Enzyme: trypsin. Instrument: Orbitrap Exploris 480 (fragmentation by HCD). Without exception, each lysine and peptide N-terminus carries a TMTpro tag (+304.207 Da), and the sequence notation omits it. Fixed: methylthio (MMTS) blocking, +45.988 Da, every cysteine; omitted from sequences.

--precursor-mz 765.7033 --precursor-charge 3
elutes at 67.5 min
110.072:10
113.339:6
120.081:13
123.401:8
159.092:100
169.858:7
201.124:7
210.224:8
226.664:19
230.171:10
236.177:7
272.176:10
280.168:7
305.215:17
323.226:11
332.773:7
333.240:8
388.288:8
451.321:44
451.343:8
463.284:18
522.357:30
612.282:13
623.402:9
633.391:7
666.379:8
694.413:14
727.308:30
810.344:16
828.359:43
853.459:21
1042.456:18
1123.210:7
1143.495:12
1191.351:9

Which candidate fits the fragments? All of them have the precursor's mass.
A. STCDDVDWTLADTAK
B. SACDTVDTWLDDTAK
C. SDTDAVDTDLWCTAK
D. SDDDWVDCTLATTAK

B. Matches (b and y ions) = 3 for A, 10 for B, 3 for C and 3 for D.

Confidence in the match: confident, 99%
Matched peaks: 159.092 Imm-W | 451.321 y1 | 828.359 b5 | 727.308 b4 | 522.357 y2 | 853.459 y5 | 463.284 b2 | 1042.456 b7 | 305.215 cleaved tag | 810.344 b5-18 | 612.282 b3 | 1143.495 b8 | 623.402 y3 | 201.124 int. TV